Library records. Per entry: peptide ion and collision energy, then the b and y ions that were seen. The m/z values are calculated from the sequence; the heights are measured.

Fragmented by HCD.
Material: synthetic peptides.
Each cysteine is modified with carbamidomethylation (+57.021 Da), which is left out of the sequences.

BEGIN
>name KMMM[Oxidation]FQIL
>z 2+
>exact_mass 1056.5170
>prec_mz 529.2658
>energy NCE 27
  132.102  450 = y1
  245.186  339 = y2
  260.143  40 = b2
  269.613  26 = b4++
  343.147  57 = b5++
  391.183  79 = b3
  407.176  334 = b6++
  463.718  40 = b7++
  538.219  254 = b4
  685.287  246 = b5
  813.346  999 = b6
  926.430  481 = b7
END

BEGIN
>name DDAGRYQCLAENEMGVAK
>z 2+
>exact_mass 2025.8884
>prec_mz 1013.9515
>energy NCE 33
  147.113  344 = y1
  218.150  728 = y2
  302.098  61 = b3
  317.218  215 = y3
  374.240  461 = y4
  505.280  367 = y5
  515.221  87 = b5
  575.751  82 = b10++
  634.323  89 = y6
  640.272  106 = b11++
  748.366  112 = y7
  761.815  393 = b13++
  806.343  284 = b7
  898.925  999 = y16++
  948.445  135 = y9
  956.438  397 = y17++
  966.373  121 = b8
  1079.458  293 = b9
  1150.495  417 = b10
  1279.537  332 = b11
  1393.580  128 = b12
  1522.623  292 = b13
END

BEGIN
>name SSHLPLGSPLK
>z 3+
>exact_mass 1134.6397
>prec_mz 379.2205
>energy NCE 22
  147.113  94 = y1
  179.128  64 = y3++
  222.644  32 = y4++
  260.197  42 = y2
  261.637  232 = b5++
  312.130  74 = b3
  318.179  118 = b6++
  346.690  14 = b7++
  356.224  50 = y7++
  357.250  327 = y3
  390.206  33 = b8++
  425.214  294 = b4
  444.282  119 = y4
  501.303  999 = y5
  522.267  348 = b5
  524.811  16 = y10++
  614.387  112 = y6
  635.351  39 = b6
  692.373  62 = b7
  711.440  18 = y7
END

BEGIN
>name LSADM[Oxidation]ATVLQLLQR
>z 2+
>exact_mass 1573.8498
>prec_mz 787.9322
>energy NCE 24
  175.119  185 = y1
  201.123  90 = b2
  272.160  15 = b3
  303.178  321 = y2
  387.187  132 = b4
  416.262  338 = y3
  529.346  372 = y4
  534.223  142 = b5
  594.842  60 = y10++
  605.260  180 = b6
  652.356  89 = y11++
  657.404  539 = y5
  687.874  132 = y12++
  706.308  74 = b7
  731.390  108 = y13++
  770.488  999 = y6
  805.376  193 = b8
  869.557  457 = y7
  918.460  91 = b9
  970.604  621 = y8
  1041.641  393 = y9
  1046.519  91 = b10
  1159.603  94 = b11
  1188.677  138 = y10
  1272.687  52 = b12
  1303.704  100 = y11
  1374.741  53 = y12
  1400.745  25 = b13
  1461.773  13 = y13
END

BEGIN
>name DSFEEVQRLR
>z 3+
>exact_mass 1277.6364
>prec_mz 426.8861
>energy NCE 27
  175.119  36 = y1
  203.066  90 = b2
  286.685  14 = y4++
  288.203  9 = y2
  336.219  71 = y5++
  350.135  2 = b3
  400.741  247 = y6++
  444.304  2 = y3
  465.262  733 = y7++
  538.796  999 = y8++
  572.363  2 = y4
  582.312  117 = y9++
END